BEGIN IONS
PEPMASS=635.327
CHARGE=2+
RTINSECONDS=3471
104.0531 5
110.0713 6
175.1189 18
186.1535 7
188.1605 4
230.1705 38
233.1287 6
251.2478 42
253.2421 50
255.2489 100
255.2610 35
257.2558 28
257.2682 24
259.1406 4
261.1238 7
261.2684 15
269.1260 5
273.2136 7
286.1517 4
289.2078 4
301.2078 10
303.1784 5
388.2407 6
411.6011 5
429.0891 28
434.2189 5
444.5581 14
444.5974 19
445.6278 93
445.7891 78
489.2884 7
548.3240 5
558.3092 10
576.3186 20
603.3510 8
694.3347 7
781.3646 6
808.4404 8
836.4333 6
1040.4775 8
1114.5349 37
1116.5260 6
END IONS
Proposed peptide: [TMT6plex]-ASTSPYMQR
Match confidence: good, 90%
Molecular formula: C51[13C]4H89N14[15N]O17S
Theoretical neutral mass: 1268.6386 Da
Explained intensity: 21%
Bonds covered: 7 of 8
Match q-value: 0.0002
Measured neutral mass: 1268.639 Da
Fragment matches: 104.0531 imm M | 175.1189 y1 | 230.1705 whole tag | 273.2136 a1 | 286.1517 y2-NH3 | 301.2078 b1 | 303.1784 y2 | 388.2407 b2 | 434.2189 y3 | 489.2884 b3 | 548.3240 a4 | 558.3092 b4-H2O | 576.3186 b4 | 694.3347 y5 | 781.3646 y6 | 808.4404 a6 | 836.4333 b6

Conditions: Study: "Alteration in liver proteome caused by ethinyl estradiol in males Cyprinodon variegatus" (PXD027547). Sample organism: Cyprinodon variegatus. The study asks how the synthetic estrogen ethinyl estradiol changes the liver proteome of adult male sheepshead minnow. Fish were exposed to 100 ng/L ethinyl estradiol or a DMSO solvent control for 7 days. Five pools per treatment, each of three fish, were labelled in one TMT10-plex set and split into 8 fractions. Recorded for this sample: run type: fraction series; material: liver; sex: male; TMT mix: 5 ethinyl estradiol 100 ng/L pools and 5 solvent control (DMSO) pools; time: 7 days exposure. Protein digestion was performed with trypsin. Spectrometer: LTQ Orbitrap Elite.